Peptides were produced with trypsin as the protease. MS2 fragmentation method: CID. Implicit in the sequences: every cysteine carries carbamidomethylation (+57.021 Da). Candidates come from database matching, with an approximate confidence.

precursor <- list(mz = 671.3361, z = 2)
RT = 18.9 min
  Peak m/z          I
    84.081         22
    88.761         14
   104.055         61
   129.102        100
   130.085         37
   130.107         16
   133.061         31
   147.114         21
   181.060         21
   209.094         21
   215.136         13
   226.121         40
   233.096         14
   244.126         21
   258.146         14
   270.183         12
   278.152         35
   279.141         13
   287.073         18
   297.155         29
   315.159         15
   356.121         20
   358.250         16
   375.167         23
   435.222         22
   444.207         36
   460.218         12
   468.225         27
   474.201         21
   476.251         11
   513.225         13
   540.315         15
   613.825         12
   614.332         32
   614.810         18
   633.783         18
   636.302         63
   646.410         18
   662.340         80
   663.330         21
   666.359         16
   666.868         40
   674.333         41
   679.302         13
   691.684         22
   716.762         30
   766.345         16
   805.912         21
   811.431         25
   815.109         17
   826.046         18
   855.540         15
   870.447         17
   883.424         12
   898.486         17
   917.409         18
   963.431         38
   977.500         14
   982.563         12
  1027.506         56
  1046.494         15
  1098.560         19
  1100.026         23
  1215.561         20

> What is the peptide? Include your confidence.
DKAESFSLVSMK
Assignment confidence: 0.99

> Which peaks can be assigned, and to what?
84.081 = Imm-K-NH3, 104.055 = Imm-M, 129.102 = y1-H2O, 130.085 = y1-NH3, 130.107 = y1-H2O isotope, 147.114 = y1, 226.121 = b2-H2O, 244.126 = b2, 278.152 = y2, 297.155 = b3-H2O, 435.222 = internal SFSL, 444.207 = b4, 513.225 = b5-H2O, 613.825 = y11++, 662.340 = p-H2O++, 811.431 = y7, 898.486 = y8, 977.500 = b9, 1027.506 = y9, 1098.560 = y10

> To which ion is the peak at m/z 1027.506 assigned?
The peak at m/z 1027.506 belongs to y9, i.e. the last 9 residues (ESFSLVSMK), charge 1+.